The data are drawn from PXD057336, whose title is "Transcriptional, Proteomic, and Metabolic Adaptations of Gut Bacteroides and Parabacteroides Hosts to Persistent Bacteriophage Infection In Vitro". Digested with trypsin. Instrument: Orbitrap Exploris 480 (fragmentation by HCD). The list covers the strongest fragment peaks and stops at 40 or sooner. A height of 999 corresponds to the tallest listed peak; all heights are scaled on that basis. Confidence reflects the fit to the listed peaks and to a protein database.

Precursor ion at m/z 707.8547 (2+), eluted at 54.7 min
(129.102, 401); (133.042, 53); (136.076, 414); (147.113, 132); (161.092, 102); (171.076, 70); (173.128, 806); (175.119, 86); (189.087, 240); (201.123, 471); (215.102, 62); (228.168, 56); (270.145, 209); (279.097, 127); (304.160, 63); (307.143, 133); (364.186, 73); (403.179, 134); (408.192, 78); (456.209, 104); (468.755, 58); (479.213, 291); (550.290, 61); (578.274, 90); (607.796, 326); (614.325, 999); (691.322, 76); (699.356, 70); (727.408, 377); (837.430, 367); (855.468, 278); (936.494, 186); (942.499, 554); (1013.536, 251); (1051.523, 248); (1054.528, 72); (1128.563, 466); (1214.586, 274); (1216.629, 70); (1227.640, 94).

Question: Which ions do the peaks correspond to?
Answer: {"147.113": "y1 +K", "307.143": "y2 +C[Carbamidomethyl]", "408.192": "y3 +T", "837.430": "y7", "936.494": "y8 +V", "468.755": "y8^2", "1051.523": "y9 +D", "1214.586": "y10 +Y", "607.796": "y10^2", "201.123": "b2 +SL", "364.186": "b3 +Y", "479.213": "b4 +D", "129.102": "y1-H2O", "691.322": "y6-H2O", "173.128": "a2", "215.102": "int. DV", "228.168": "int. VK", "279.097": "int. YD", "133.042": "imm. C(cam)", "136.076": "imm. Y"}

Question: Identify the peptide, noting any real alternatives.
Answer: SLYDVKPGFTC[Carbamidomethyl]K (confidence 99%)
Probable co-eluting peptide: STVDASQLPNVER [z=2] - y1 175.119, b2 189.087, y2 304.160, b4 403.179, y5 614.325, y6 727.408, y7 855.468, y8 942.499, y9 1013.536, y10 1128.563